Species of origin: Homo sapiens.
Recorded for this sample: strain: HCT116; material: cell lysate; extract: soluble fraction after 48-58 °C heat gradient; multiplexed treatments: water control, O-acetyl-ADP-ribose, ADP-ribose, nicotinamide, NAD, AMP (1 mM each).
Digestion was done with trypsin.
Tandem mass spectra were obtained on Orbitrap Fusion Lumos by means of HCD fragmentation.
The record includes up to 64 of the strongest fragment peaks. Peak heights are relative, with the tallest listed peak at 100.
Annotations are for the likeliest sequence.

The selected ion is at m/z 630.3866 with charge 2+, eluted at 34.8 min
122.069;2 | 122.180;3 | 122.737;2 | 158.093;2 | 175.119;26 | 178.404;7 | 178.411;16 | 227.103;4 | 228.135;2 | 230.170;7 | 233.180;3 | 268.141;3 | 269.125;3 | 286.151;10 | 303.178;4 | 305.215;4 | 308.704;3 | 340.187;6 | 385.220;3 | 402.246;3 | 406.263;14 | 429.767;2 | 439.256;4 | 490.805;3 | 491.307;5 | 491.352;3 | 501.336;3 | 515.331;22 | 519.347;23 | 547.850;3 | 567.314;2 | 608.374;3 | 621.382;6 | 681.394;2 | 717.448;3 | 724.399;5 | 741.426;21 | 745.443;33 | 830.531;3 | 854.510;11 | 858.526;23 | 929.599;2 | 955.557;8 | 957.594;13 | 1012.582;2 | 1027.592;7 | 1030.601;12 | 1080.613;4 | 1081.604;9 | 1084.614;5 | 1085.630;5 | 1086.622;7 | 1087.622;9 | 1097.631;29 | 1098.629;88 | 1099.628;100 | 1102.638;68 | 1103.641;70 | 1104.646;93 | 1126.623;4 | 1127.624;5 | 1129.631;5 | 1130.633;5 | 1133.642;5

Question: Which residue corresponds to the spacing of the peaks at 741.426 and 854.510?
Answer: A residue mass of 113.084, that of leucine or isoleucine (L/I), matches the observed gap of 113.084.

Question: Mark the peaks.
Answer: y1 at 175.119, y2 at 303.178, y3 at 402.246, y4 at 515.331, y6 at 741.426, y7 at 854.510, b1 at 406.263, b2 at 519.347, b4 at 745.443, b5 at 858.526, b6 at 957.594, y1-NH3 at 158.093, y2-NH3 at 286.151, y3-NH3 at 385.220, y6-NH3 at 724.399, b2-H2O at 501.336, a2 at 491.352, a4 at 717.448, a5 at 830.531, a6 at 929.599, precursor-H2O 2+ at 621.382, internal LPE at 340.187, internal PELV at 439.256, internal PELVQ at 567.314, cleaved tag at 305.215

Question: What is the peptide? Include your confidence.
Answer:
* (+304.21)-TLPELVQR | 99%